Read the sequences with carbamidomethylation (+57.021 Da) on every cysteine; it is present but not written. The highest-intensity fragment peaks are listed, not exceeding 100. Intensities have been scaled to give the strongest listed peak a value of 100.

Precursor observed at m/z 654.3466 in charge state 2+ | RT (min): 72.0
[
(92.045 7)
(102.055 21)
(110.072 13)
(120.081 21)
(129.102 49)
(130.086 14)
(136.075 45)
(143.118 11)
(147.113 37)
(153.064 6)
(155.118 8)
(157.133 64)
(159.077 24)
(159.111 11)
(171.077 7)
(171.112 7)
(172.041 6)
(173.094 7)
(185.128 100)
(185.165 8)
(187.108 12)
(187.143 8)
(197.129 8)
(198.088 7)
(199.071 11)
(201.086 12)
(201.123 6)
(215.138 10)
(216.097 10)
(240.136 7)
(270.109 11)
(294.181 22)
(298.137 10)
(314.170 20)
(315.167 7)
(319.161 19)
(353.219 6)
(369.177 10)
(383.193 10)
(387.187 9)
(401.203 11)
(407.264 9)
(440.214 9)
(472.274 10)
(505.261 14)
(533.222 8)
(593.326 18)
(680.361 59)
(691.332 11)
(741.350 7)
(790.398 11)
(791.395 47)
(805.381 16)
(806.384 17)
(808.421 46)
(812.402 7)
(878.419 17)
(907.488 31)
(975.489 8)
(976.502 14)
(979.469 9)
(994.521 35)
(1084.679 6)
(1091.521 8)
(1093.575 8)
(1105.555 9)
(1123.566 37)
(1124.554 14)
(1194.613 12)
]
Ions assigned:
147.113: y1
294.181: y2
407.264: y3
593.326: y5
680.361: y6
808.421: y7
907.488: y8
994.521: y9
1123.566: y10
185.128: b2
314.170: b3
401.203: b4
129.102: y1-H2O
130.086: y1-NH3
791.395: y7-NH3
976.502: y9-H2O
1105.555: y10-H2O
383.193: b4-H2O
157.133: a2
159.111: internal SV-CO
173.094: internal AE-CO
187.108: internal SV
198.088: internal QS-H2O
201.086: internal AE
216.097: internal QS
315.167: internal SVQ
387.187: internal AESV
102.055: immonium E
120.081: immonium F
Assignment: LAESVQSGEIFK
Est. probability: 99%
Chemical formula: C58H94N14O20
Bond coverage: 9 of 11
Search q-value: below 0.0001
Source protein: HTH-type transcriptional regulator (BATR1942_13350, A0ABM5M0A2)
Position in protein: 162-173
Protein's organism: Bacillus atrophaeus
Order not shown by the fragments: L1-A2, G8-E9

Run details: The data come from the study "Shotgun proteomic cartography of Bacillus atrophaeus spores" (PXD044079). Taxonomy: Bacillus atrophaeus ATCC 9372. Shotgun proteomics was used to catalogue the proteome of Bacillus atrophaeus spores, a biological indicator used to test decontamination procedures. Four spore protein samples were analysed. The sample: strain: ATCC 9372; material: spores; extract: SDS-PAGE single band, trypsin digest. Digestion protease: trypsin. The experiment used Q Exactive HF as its mass spectrometer.